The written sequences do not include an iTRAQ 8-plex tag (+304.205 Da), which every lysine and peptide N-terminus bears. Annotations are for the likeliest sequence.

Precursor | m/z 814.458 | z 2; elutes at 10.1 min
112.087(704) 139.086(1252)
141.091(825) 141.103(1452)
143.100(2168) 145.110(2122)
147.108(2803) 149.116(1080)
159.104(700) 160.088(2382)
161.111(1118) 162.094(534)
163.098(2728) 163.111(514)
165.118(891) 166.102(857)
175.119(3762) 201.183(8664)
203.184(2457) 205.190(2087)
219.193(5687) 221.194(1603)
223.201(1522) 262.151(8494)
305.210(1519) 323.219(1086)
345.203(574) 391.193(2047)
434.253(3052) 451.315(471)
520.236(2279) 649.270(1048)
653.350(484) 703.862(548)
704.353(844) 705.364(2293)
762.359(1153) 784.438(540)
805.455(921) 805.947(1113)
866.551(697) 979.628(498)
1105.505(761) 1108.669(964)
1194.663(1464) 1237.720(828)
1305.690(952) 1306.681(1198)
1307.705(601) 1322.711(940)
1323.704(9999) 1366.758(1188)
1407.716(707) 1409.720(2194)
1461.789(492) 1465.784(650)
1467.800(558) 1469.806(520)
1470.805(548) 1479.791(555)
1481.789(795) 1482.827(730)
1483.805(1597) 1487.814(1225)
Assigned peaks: [(175.119, "y(1)"), (262.151, "y(2)"), (391.193, "y(3)"), (520.236, "y(4)"), (649.270, "y(5)"), (762.359, "y(6)"), (1194.663, "y(7)"), (434.253, "b(1)"), (866.551, "b(2)"), (979.628, "b(3)"), (1108.669, "b(4)"), (1237.720, "b(5)"), (1366.758, "b(6)"), (805.455, "prec-H2O^2"), (805.947, "prec-NH3^2"), (112.087, "imm(R-NH3)"), (305.210, "tag ion")]
Rank 1: EKLEEESR - 0.99
Modifications: only the fixed ones
Intensity explained: 30%
Bond coverage: 7 of 7
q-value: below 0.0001
Observed mass: 1626.901 Da
Order not fixed by the main ion series: none

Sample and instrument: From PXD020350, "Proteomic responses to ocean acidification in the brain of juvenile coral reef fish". Organism of origin: Acanthochromis polyacanthus. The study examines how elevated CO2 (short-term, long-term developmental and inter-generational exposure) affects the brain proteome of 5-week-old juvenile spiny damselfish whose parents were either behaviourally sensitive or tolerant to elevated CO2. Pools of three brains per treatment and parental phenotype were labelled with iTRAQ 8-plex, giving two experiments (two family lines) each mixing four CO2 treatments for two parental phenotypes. Conditions of this sample: material: whole brain; time: juvenile, 5 weeks old; extract: protein, tryptic peptides, SCX fractionated; mixed channels: control and elevated CO2 (short-term, long-term, inter-generational) for sensitive and tolerant parental phenotypes. The digest was prepared with trypsin. Note that the instrument was Q Exactive HF.